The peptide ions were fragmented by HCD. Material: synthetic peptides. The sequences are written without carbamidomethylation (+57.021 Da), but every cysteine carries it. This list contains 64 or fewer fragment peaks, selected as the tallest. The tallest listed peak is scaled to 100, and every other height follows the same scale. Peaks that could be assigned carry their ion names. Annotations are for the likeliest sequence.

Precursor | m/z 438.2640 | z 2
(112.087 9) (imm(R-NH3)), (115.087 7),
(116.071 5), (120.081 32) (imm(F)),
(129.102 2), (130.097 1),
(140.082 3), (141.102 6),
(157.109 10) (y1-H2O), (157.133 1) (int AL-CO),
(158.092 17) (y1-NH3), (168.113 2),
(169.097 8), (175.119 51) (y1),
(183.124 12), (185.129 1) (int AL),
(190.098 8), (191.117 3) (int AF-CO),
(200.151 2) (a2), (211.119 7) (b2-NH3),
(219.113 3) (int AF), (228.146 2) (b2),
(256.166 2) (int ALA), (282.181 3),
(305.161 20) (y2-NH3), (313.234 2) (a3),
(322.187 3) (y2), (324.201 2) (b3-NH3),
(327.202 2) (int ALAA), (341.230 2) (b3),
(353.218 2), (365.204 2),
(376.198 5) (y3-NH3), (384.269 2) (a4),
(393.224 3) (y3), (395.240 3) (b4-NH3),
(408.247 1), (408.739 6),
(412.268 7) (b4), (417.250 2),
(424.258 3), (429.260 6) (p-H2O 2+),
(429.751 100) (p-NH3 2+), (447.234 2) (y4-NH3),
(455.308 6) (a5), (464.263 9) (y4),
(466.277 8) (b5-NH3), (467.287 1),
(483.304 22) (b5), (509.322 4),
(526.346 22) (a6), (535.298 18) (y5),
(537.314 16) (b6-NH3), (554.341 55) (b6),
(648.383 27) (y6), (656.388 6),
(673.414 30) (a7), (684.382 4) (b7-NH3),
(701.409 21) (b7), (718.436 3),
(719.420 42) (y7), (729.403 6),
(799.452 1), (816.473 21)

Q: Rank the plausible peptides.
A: RALAAAFR, 0.99

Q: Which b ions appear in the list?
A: b2, b3, b4, b5, b6 and b7.

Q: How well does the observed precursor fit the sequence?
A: The m/z should be 438.2641 in theory, so the error is -0.3 ppm.